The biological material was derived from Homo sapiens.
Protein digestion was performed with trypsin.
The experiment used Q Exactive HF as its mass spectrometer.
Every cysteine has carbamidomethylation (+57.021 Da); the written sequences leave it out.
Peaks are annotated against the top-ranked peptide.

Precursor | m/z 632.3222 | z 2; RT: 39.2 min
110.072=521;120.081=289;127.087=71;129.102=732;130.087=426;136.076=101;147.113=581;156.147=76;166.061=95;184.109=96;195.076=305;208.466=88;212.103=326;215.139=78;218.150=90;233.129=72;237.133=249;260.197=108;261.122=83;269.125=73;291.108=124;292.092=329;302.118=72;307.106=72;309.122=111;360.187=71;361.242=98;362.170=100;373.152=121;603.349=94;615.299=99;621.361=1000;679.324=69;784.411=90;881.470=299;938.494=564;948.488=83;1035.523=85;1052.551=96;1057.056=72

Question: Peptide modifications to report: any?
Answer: The answer is no.

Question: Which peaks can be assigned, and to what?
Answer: 129.102: y1-H2O, 130.087: y1-NH3, 136.076: imm Y, 147.113: y1, 184.109: a2, 195.076: b2-NH3, 212.103: b2, 215.139: internal TL, 233.129: internal PY-CO, 260.197: y2, 261.122: internal PY, 269.125: internal PNG, 309.122: b3-NH3, 361.242: y3, 362.170: internal PYT, 603.349: y5-H2O, 621.361: y5, 784.411: y6, 881.470: y7, 938.494: y8, 1035.523: y9-NH3, 1052.551: y9

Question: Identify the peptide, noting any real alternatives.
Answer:
1. NPNGPYPYTLK (0.99)

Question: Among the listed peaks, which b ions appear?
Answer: b2.

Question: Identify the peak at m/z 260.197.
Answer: The peak at m/z 260.197 comes from y2, that is, the last 2 residues (LK), charge 1+.

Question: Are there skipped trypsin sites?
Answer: Missed cleavages: none.